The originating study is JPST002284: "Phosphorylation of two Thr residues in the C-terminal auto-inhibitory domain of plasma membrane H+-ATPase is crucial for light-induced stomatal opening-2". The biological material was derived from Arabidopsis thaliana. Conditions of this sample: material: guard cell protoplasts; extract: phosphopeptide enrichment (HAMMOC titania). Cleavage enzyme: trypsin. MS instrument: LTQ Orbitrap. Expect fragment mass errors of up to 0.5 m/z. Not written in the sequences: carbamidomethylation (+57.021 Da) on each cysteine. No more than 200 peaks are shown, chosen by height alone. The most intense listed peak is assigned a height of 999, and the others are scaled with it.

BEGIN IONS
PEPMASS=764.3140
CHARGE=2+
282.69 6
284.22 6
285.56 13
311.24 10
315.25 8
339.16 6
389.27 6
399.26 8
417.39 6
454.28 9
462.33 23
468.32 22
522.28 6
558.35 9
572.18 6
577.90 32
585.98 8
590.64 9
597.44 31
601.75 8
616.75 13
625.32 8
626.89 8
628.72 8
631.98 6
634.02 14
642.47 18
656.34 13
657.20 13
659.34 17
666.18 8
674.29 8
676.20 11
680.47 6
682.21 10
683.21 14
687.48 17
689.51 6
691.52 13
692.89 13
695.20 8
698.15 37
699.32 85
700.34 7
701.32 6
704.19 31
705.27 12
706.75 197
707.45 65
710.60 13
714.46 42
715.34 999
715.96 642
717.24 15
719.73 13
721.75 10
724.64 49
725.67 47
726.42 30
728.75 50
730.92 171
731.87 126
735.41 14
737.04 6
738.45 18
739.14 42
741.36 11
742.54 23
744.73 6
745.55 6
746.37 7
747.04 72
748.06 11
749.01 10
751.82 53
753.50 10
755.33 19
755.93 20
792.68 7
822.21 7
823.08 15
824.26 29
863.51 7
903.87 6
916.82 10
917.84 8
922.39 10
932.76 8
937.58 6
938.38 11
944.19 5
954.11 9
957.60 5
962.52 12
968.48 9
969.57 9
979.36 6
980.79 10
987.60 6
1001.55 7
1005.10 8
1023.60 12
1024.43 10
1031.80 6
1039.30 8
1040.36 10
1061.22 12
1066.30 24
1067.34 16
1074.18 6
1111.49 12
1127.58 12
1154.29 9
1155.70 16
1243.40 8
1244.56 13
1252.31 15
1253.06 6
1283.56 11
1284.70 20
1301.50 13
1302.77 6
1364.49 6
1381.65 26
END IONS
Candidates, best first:
1) RQNS[+79.9663]EENQWEK, 0.99
Molecular formula: C59H91N20O26P
Mass error: -1.1 ppm
Matched intensity: 32%
Source protein: Putative serine protease-like protein (Q8RWB6)
Position in protein: 62-72
Observed mass: 1526.613 Da
Residues the ladder does not order: R1-E6, N7-Q8, W9-E10
Fragment annotation: y3 (462.33) | y5 (704.19) | b6 (824.26) | b8 (1066.30) | b10 (1381.65) | b4-H3PO4 (468.32) | b5-H3PO4 (597.44) | b6-H3PO4 (726.42) | b9-H3PO4^2+ (577.90) | parent-H3PO4^2+ (715.34) | y5 iso1 (705.27) | b8 iso1 (1067.34)